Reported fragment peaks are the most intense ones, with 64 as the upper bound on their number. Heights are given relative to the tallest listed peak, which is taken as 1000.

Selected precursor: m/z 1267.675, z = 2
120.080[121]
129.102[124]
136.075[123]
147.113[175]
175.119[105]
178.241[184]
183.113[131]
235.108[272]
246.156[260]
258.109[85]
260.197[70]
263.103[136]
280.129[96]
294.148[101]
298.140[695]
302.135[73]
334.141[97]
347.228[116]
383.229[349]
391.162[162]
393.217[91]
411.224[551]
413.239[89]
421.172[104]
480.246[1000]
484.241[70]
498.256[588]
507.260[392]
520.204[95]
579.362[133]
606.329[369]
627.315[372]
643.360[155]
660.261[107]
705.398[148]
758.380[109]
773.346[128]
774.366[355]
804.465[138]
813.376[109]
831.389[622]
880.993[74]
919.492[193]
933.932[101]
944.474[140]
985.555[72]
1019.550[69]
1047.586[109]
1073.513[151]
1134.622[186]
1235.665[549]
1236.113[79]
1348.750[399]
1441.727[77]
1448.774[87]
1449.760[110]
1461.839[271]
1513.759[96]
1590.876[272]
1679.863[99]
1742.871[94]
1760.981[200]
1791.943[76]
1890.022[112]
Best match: (+26.02)-VGDLSFEGLELITSKDVVVC(+57.02)SIK
Confidence in the match: 90%
Alternatives: none found
Mods: an acetaldehyde adduct on the N-terminus and carbamidomethylation on C20; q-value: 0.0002; Source protein: Large ribosomal subunit protein bL25 (rplY, A0A2M8TU77); Location: 161-183; Organism: Prevotella intermedia; Neutral mass: 2533.335 Da
Fragment matches: 120.080 [F immonium], 129.102 [y1-H2O], 147.113 [y1], 183.113 [b2], 235.108 [internal SF], 260.197 [y2], 280.129 [b3-H2O], 298.140 [b3], 334.141 [internal FEG], 347.228 [y3], 383.229 [a4], 393.217 [b4-H2O], 411.224 [b4], 413.239 [internal GLEL], 421.172 [internal SFEG], 480.246 [b5-H2O], 498.256 [b5], 507.260 [y4], 606.329 [y5], 627.315 [b6-H2O], 705.398 [y6], 774.366 [b7], 804.465 [y7], 813.376 [b8-H2O], 831.389 [b8], 880.993 [y16²⁺], 919.492 [y8], 944.474 [b9], 1047.586 [y9], 1073.513 [b10], 1134.622 [y10], 1235.665 [y11], 1348.750 [y12], 1461.839 [y13], 1590.876 [y14], 1760.981 [y16], 1890.022 [y17]

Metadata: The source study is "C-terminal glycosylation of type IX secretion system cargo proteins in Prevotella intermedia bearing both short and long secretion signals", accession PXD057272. Species sampled: Prevotella intermedia ATCC 25611 = DSM 20706. Sample details: strain: ATCC 25611; medium: brain-heart infusion and tryptic soy broth with hemin, vitamin K and cysteine; time: 24 h growth. Protease used: trypsin. Mass spectrometer used: Orbitrap Fusion Lumos.